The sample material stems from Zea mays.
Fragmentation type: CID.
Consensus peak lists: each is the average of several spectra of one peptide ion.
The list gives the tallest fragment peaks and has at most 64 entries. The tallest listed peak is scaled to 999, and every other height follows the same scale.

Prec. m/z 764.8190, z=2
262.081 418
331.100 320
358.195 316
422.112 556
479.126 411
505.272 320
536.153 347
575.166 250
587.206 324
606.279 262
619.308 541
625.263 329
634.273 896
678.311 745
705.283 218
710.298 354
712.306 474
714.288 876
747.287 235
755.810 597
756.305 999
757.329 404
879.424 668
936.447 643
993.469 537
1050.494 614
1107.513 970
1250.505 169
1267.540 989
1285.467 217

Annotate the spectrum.
b2 262.081 | b3 422.112 | y4 505.272 | b5 536.153 | b6-H2O 575.166 | y5 619.308 | y12^2 634.273 | y13^2 714.288 | parent-H2O^2 755.810 | parent-NH3^2 756.305 | y7 879.424 | y8 936.447 | y9 993.469 | y10 1050.494 | y11 1107.513 | y12-NH3 1250.505 | y12 1267.540 | b12 1285.467

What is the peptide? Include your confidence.
TC(+57.02)C(+57.02)GGGGPYNFNPK
Certainty: 99%

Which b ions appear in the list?
b2, b3, b5 and b12.

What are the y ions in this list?
y4, y5, y7, y8, y9, y10, y11, y12 and y13.

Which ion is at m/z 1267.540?
The signal at m/z 1267.540 is annotated y12: the last 12 residues (CGGGGPYNFNPK), charge 1+.